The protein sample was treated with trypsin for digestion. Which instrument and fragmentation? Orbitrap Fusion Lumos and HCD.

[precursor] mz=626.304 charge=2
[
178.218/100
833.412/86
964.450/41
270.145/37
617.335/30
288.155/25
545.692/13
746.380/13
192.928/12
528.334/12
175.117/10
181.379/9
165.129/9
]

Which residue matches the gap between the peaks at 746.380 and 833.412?
For a gap of 87.032, the match is serine (S), with residue mass 87.032.

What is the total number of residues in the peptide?
10 residues.

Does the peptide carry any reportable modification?
Yes. Present: a diglycine remnant of ubiquitin on K9.

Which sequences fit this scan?
#1 SSLMSEEAK[GG]R (confidence 0.99)

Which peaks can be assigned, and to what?
y1 175.117, y4 617.335, y5 746.380, y6 833.412, y7 964.450, b3 288.155, b3-H2O 270.145

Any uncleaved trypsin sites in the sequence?
Missed cleavages: none.

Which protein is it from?
Syntaxin-8 (STX8, Q9UNK0), residues 109 to 118.

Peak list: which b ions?
b3.

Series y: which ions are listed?
y1, y4, y5, y6 and y7.